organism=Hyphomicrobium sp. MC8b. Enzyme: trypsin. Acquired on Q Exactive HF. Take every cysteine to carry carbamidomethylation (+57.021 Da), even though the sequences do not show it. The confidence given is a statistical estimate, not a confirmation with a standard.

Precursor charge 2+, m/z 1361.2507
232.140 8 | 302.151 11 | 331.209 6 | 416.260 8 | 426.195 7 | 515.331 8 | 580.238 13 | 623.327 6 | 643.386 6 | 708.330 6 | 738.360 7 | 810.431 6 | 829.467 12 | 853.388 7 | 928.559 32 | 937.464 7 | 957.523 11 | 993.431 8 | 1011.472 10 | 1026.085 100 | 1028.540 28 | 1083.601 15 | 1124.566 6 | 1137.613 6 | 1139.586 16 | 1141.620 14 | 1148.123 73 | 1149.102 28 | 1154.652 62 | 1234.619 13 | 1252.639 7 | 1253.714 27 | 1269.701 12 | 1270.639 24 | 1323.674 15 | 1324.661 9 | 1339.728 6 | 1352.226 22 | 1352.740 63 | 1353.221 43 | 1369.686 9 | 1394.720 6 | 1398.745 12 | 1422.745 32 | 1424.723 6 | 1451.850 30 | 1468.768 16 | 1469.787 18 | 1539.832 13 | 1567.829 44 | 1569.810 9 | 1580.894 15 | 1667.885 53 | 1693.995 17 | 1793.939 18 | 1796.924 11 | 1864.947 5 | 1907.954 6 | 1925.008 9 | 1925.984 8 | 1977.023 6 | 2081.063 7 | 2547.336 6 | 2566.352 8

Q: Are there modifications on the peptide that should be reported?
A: No modifications to list.

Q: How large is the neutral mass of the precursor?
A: Mass (neutral) 2720.487 Da, computed as (m/z − 1.00728) × 2.

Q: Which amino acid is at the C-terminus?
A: Arginine, R.

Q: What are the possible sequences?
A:
1. VVLDEDSNRIEVVVPEAQLSLAIGR (probable, 90%)

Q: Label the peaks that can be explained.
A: 232.140 y2, 416.260 y4, 928.559 y9, 1154.652 y11, 1253.714 y12, 1451.850 y14, 1580.894 y15, 1693.995 y16, 1026.085 y19^2, 1083.601 y20^2, 1148.123 y21^2, 1270.639 b11, 1369.686 b12, 1468.768 b13, 1567.829 b14, 1793.939 b16, 1864.947 b17, 2547.336 b24, 1137.613 y11-NH3, 1139.586 y21-NH3^2, 1011.472 b9-NH3, 1124.566 b10-NH3, 1252.639 b11-H2O, 1539.832 a14, 1352.226 precursor-H2O^2, 1352.740 precursor-NH3^2, 426.195 int. PEAQ